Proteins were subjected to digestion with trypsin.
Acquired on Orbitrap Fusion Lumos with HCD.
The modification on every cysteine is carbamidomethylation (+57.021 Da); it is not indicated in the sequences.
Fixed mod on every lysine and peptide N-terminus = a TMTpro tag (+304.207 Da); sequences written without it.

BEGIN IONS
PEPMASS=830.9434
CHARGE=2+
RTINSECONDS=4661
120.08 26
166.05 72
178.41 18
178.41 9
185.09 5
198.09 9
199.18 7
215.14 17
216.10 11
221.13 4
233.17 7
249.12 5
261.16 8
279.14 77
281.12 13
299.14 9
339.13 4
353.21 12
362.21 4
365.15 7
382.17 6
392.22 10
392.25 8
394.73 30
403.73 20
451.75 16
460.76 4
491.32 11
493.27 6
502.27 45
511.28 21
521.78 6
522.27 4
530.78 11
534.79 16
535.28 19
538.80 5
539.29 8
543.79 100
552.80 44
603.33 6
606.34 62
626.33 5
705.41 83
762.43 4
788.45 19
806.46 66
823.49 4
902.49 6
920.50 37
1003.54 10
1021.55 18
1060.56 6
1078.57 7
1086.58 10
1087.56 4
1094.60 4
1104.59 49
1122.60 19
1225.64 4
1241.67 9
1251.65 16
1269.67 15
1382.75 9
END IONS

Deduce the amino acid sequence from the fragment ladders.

A neutral mass of 1659.872 Da follows from the precursor at m/z 830.9434 with charge 2+.

The y series is read from the C-terminus and starts from water plus a proton (19.018):
y1 166.05: +147.03 = M(+15.99)
y2 279.14: +113.09 = L/I
y3 392.22: +113.08 = L/I
y4 539.29: +147.07 = F
Beyond the last y ion, up to the whole peptide (MH+): 1121.59 = a gap, not read here

b-ion series, N-terminus onward, starting at 1.007 (a proton):
b1 392.25: +391.24 = S with the terminal +304.21
b2 491.32: +99.07 = V
b3 606.34: +115.02 = D
b4 705.41: +99.07 = V
b5 806.46: +101.05 = T
b6 920.50: +114.04 = N
b7 1021.55: +101.05 = T
b8 1122.60: +101.05 = T
b9 1269.67: +147.07 = F
b10 1382.75: +113.08 = L/I
From: last b ion; to: whole peptide (MH+ - H2O); difference: 260.12 = a gap consistent with L/I + M(+15.99), or P + Y

The peptide SVDVTNTTFLLM(+15.99) is the match, with a theoretical mass of 1659.871 Da. The masses do not tell L from I, so that choice is not read from the ladders.

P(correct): 0.99
Labelled peaks:
- immonium F, 120.08
- y1, 166.05
- internal-TN-H2O, 198.09
- y2-CH4SO, 215.14
- internal-TN, 216.10
- internal-TF-CO, 221.13
- internal-FL-CO, 233.17
- internal-TF, 249.12
- internal-FL, 261.16
- y2, 279.14
- internal-TFL, 362.21
- y3, 392.22
- b1, 392.25
- b2, 491.32
- y4, 539.29
- b3, 606.34
- b4, 705.41
- b5-H2O, 788.45
- b5, 806.46
- b6-H2O, 902.49
- b6, 920.50
- b7-H2O, 1003.54
- b7, 1021.55
- a8, 1094.60
- b8-H2O, 1104.59
- b8, 1122.60
- a9, 1241.67
- b9-H2O, 1251.65
- b9, 1269.67
- b10, 1382.75